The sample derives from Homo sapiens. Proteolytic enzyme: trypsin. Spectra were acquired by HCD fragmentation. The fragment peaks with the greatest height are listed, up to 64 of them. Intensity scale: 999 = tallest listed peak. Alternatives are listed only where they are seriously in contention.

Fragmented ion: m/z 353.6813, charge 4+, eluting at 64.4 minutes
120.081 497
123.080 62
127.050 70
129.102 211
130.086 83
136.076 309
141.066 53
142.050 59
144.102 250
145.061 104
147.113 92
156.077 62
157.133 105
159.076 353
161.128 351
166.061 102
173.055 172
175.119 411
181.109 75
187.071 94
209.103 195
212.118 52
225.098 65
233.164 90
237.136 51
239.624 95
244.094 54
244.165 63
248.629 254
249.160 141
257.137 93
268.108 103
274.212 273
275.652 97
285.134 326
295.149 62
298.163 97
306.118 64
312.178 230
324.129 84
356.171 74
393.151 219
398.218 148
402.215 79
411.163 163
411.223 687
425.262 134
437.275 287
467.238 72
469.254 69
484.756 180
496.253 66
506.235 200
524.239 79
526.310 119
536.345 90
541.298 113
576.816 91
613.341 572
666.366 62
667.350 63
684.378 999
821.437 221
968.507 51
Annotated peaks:
y1 +R	175.12
y2 +H	312.18
y3 +L	425.26
y4 +T	526.31
y5 +S	613.34
y6 +A	684.38
y7 +H	821.44
y7^2	411.22
y8 +F	968.51
y8^2	484.76
y9^2 +L	541.30
y10^2 +A	576.82
b2 +SG	145.06
y2-NH3	295.15
y6-H2O	666.37
y6-NH3	667.35
y7-H2O^2	402.22
b2-H2O	127.05
internal AS-H2O	141.07
internal AS	159.08
internal GN[Deamidated]	173.06
internal HA-CO	181.11
internal N[Deamidated]A	187.07
internal HA	209.10
internal GN[Deamidated]A	244.09
internal FH	285.13
internal FHA	356.17
internal LFH	398.22
internal ALFH	469.25
immonium F	120.08
Candidate peptides:
#1 SGN[Deamidated]ALFHASTLHR [99%]
Chemical formula: C61H94N20O19
Theoretical neutral mass: 1410.7004 Da
Error: -3.1 ppm
Bonds covered: 11 of 12
Protein: Eukaryotic translation initiation factor 3 subunit A (EIF3A, Q14152)
Position in protein: 286-298